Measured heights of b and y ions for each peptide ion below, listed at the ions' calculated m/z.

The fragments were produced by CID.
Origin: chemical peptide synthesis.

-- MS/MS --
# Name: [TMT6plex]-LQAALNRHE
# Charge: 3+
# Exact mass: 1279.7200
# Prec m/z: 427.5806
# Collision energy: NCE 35
          ProductMz  relative abundance          assignment
             148.06                  23                  y1
             278.14                  10                y4²⁺
             285.12                  19                  y2
             334.68                  26                y5²⁺
             343.25                  13                  b1
             370.20                  35                y6²⁺
             405.71                  10                y7²⁺
             441.22                  13                  y3
             469.74                   3                y8²⁺
             471.31                  52                  b2
             498.81                  32                b7²⁺
             542.35                 100                  b3
             555.26                  94                  y4
             567.34                 100                b8²⁺
             613.39                  84                  b4
             668.35                  61                  y5
             726.47                   6                  b5
             739.38                  13                  y6
             810.42                   3                  y7

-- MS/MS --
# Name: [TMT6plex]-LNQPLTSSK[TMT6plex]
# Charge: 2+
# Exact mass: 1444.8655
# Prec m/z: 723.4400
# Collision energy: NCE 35
          ProductMz  relative abundance          assignment
             343.25                  17                  b1
             376.28                  23                  y1
             431.27                   5                y6²⁺
             457.30                  21                  b2
             463.31                  13                  y2
             495.30                   2                y7²⁺
             550.34                  19                  y3
             552.32                   3                y8²⁺
             585.36                  68                  b3
             651.39                  19                  y4
             682.41                   8                  b4
             764.47                   5                  y5
             795.49                  12                  b5
             861.52                 100                  y6
             896.54                  10                  b6
             983.57                   6                  b7
             989.58                   9                  y7
            1070.60                  13                  b8
            1103.63                  29                  y8

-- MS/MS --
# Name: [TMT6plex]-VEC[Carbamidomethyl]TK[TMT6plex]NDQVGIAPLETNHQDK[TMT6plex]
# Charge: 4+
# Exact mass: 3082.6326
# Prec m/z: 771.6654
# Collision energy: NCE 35
          ProductMz  relative abundance          assignment
             329.24                   2                  b1
             376.28                  27                  y1
             378.71                  14                y4²⁺
             435.74                   2                y5²⁺
             458.28                   4                  b2
             486.26                   9                y6²⁺
             491.30                  22                  y2
             538.81                   6                b5²⁺
             550.78                   3                y7²⁺
             595.83                   2                b6²⁺
             607.32                   2                y8²⁺
             618.31                   3                  b3
             619.36                  37                  y3
             632.00                   2               y15³⁺
             653.35                 100                b7²⁺
             655.85                  18                y9²⁺
             670.01                   2               y16³⁺
             691.37                   9               y10²⁺
             717.38                  25                b8²⁺
             719.36                   8                  b4
             747.91                   8               y11²⁺
             756.42                  44                  y4
             766.91                   1                b9²⁺
             776.42                   2               y12²⁺
             789.10                   2               y17³⁺
             795.42                  20               b10²⁺
             822.43                  27               b18³⁺
             825.95                   1               y13²⁺
             851.96                  31               b11²⁺
             865.12                  16               b19³⁺
             870.46                   9                  y5
             876.13                   5               y19³⁺
             887.48                  56               b12²⁺
             889.98                   8               y14²⁺
             919.14                   2               y20³⁺
             936.01                   4               b13²⁺
             947.50                   3               y15²⁺
             971.51                  21                  y6
             992.55                  11               b14²⁺
            1004.52                   1               y16²⁺
            1057.07                  25               b15²⁺
            1100.55                   4                  y7
            1107.60                   5               b16²⁺
            1164.62                  19               b17²⁺
            1305.69                   2                  b7
            1310.69                   8                  y9
            1313.69                   2               y19²⁺
            1381.73                   1                 y10
            1532.81                   1                  b9
            1773.96                   2                 b12

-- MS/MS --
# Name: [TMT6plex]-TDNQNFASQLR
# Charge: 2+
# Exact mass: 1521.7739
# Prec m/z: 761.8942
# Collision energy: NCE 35
          ProductMz  relative abundance          assignment
             287.67                   3                y5²⁺
             288.20                   1                  y2
             331.22                   6                  b1
             416.26                   6                  y3
             446.24                  77                  b2
             503.29                  11                  y4
             560.29                  11                  b3
             574.33                  15                  y5
             688.35                  13                  b4
             721.40                  13                  y6
             802.39                  21                  b5
             835.44                  10                  y7
             949.46                  21                  b6
             963.50                  14                  y8
            1020.49                  28                  b7
            1077.54                 100                  y9
            1107.53                  10                  b8
            1192.57                  18                 y10
            1235.59                  10                  b9
            1348.67                  20                 b10

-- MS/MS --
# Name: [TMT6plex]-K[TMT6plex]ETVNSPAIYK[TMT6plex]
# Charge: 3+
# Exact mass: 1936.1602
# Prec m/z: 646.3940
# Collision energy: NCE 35
          ProductMz  relative abundance          assignment
             270.17                   1                y2²⁺
             294.22                   4                b1²⁺
             358.74                  17                b2²⁺
             376.28                  36                  y1
             409.26                  20                b3²⁺
             410.76                  17                y5²⁺
             454.28                   2                y6²⁺
             458.80                  16                b4²⁺
             515.82                  58                b5²⁺
             539.34                  79                  y2
             559.33                 100                b6²⁺
             587.43                   4                  b1
             607.86                  19                b7²⁺
             611.36                   3                y9²⁺
             652.42                  25                  y3
             675.88                   1               y10²⁺
             699.92                  40                b9²⁺
             716.47                   7                  b2
             723.46                  20                  y4
             781.45                  16               b10²⁺
             817.52                   4                  b3
             820.51                  71                  y5
             907.55                  17                  y6
             916.59                  12                  b4
            1021.59                  10                  y7
            1030.63                  10                  b5
            1117.66                  18                  b6
            1120.66                   2                  y8
            1221.70                   6                  y9

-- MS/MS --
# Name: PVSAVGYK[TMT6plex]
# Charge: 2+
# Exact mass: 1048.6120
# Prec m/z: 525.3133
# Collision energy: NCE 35
          ProductMz  relative abundance          assignment
             197.13                   8                  b2
             284.16                  13                  b3
             348.22                   6                y4²⁺
             355.20                  27                  b4
             376.28                  55                  y1
             383.74                   3                y5²⁺
             427.25                  11                y6²⁺
             454.27                  49                  b5
             476.79                   4                y7²⁺
             511.29                  22                  b6
             539.34                  25                  y2
             596.36                 100                  y3
             674.35                  30                  b7
             695.43                  72                  y4
             766.47                   8                  y5
             853.50                  26                  y6

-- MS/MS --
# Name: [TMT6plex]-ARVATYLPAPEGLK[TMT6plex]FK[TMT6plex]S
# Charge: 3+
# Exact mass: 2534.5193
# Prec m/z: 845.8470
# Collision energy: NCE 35
          ProductMz  relative abundance          assignment
             301.21                   2                  b1
             446.27                  11                b6²⁺
             457.31                   5                  b2
             463.31                  13                  y2
             484.32                  10                y4²⁺
             502.81                  25                b7²⁺
             540.86                   6                y5²⁺
             551.33                  17                b8²⁺
             556.38                   3                  b3
             569.37                  92                y6²⁺
             586.85                  37                b9²⁺
             610.38                  30                  y3
             627.41                  11                  b4
             633.89                   5                y7²⁺
             635.38                   6               b10²⁺
             682.42                 100                y8²⁺
             699.90                  11               b11²⁺
             717.94                  10                y9²⁺
             728.46                  22                  b5
             766.47                  68               y10²⁺
             784.95                  11               b13²⁺
             823.01                  13               y11²⁺
             891.52                  22                  b6
             904.54                   5               y12²⁺
             955.06                  10               y13²⁺
             963.58                  46               b14²⁺
             967.63                  21                  y4
             990.58                   8               y14²⁺
            1004.61                  57                  b7
            1037.12                  13               b15²⁺
            1040.12                  11               y15²⁺
            1080.72                   6                  y5
            1101.66                  10                  b8
            1118.17                   5               y16²⁺
            1137.74                  30                  y6
            1172.70                  54                  b9
            1266.78                   6                  y7
            1269.75                   3                 b10
            1363.83                  35                  y8
            1398.79                  27                 b11
            1434.87                   6                  y9
            1455.82                   3                 b12
            1531.92                  19                 y10
            1568.90                   3                 b13

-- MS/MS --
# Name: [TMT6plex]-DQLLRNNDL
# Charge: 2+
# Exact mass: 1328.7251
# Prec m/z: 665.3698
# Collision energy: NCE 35
          ProductMz  relative abundance          assignment
             345.20                  12                  b1
             428.27                   3                b5²⁺
             429.25                   1                y7²⁺
             473.26                   3                  b2
             485.29                   3                b6²⁺
             542.31                   4                b7²⁺
             586.34                   7                  b3
             599.82                 100                b8²⁺
             631.32                   2                  y5
             699.42                   8                  b4
             744.40                   2                  y6
             855.52                   2                  b5
             857.48                   2                  y7
             969.57                   2                  b6
             985.54                  10                  y8

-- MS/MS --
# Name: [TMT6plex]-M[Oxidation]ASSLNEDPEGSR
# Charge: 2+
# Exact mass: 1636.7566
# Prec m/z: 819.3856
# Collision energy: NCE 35
          ProductMz  relative abundance          assignment
             319.17                   7                  y3
             377.21                   1                  b1
             545.27                 100                  y5
             660.29                   5                  y6
             789.34                   4                  y7
             903.38                   1                  y8
             978.48                   4                  b7
            1093.50                  50                  b8
            1103.50                   1                 y10
            1190.53                   1                 y11
            1261.57                   1                 y12
            1319.60                   2                 b10